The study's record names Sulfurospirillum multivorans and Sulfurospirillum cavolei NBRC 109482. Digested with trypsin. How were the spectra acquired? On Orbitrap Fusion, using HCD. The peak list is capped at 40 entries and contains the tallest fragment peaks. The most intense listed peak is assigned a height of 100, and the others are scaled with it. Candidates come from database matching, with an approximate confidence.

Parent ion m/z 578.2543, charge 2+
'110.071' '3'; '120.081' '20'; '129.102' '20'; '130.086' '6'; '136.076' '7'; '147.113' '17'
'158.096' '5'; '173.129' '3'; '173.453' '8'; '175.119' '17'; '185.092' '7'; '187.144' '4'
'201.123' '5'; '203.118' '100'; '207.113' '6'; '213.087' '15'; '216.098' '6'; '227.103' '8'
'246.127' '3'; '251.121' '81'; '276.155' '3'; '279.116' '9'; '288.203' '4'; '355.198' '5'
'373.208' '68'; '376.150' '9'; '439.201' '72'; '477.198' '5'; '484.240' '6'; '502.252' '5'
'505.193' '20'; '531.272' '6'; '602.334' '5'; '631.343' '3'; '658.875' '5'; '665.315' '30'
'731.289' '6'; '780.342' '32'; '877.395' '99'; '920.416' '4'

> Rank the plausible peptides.
FMPDYEPEK
Conf.: high, 99%
Other candidates: none in contention

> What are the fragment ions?
y7 = 877.40 | a2 = 251.12 | y7^2 = 439.20 | y3 = 373.21 | y6 = 780.34 | y5 = 665.32 | imm F = 120.08 | PDYE internal = 505.19 | y1-18 = 129.10 | y1 = 147.11 | PD internal = 213.09 | b2 = 279.12 | PDY internal = 376.15 | EP internal = 227.10 | imm Y = 136.08 | PD-28 internal = 185.09 | y1-17 = 130.09 | y4-18 = 484.24 | PDYEPE internal = 731.29 | y4 = 502.25 | y3-18 = 355.20 | y2 = 276.16